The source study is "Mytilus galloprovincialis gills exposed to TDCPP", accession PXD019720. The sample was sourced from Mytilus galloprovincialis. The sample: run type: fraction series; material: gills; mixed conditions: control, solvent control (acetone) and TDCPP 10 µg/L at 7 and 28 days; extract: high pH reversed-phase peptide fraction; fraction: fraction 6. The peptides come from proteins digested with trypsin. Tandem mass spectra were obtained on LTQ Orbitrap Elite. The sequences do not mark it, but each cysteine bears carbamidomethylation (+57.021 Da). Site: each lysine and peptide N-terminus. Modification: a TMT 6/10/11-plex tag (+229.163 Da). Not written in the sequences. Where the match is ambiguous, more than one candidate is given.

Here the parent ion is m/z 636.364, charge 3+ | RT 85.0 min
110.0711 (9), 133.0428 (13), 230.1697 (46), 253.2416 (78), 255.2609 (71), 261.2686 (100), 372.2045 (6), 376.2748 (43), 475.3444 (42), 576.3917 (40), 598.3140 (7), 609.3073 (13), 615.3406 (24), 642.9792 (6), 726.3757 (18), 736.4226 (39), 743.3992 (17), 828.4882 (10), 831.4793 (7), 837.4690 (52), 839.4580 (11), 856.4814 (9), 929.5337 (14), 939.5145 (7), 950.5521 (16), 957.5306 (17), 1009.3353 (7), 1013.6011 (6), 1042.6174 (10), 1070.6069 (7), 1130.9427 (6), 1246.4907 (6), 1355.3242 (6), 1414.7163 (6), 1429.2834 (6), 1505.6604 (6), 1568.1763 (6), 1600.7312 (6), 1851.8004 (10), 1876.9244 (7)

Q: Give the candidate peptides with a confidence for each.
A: RNDQITLTCTVK (confidence 99%)

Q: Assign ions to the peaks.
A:
* 133.04 = immonium C(cam)
* 230.17 = whole tag
* 372.20 = b4^2+
* 376.27 = y1
* 475.34 = y2
* 576.39 = y3
* 598.31 = b3-17
* 615.34 = b3
* 726.38 = b4-17
* 736.42 = y4
* 743.40 = b4
* 828.49 = a5
* 837.47 = y5
* 839.46 = b5-17
* 856.48 = b5
* 929.53 = a6
* 939.51 = b6-18
* 950.55 = y6
* 957.53 = b6
* 1042.62 = a7
* 1070.61 = b7

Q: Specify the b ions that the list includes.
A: b3, b4, b5, b6 and b7.

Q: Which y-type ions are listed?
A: y1, y2, y3, y4, y5 and y6.

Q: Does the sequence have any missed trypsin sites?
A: Yes, 1; the enzyme did not cut after R1.

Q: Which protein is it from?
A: Ig-like domain-containing protein (MGAL_10B075943, A0A8B6EV46), residues 45 to 56.